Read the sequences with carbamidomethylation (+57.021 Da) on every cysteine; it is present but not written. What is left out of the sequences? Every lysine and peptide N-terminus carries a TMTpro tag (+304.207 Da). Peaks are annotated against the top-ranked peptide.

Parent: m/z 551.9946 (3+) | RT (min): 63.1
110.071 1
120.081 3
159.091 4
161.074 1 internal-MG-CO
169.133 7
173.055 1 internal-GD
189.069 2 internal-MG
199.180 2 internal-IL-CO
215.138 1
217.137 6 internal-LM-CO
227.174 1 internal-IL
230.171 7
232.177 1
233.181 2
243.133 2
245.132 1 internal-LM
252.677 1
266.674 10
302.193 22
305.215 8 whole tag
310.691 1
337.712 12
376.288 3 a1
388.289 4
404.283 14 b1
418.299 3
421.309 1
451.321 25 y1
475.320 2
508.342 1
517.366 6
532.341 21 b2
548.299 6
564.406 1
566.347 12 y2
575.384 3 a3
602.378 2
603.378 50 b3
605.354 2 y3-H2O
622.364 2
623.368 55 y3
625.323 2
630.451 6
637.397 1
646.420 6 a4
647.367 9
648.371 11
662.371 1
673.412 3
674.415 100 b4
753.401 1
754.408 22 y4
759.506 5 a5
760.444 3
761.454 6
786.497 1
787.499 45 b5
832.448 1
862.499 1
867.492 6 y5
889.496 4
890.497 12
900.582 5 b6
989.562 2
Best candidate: VQAAILMGDK
Estimated confidence: 90%
Molecular formula: C61[13C]14H130N14[15N]4O20S; Calculated monoisotopic mass: 1652.9781 Da; Mass error: -9.7 ppm; Explained intensity: 70%; Bond coverage: 9 of 9; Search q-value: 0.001; Peptide ends: one end was not made by the enzyme

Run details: This sample is of Homo sapiens origin. Recorded for this sample: material: cells. The digest was prepared with trypsin. Fragmented using HCD.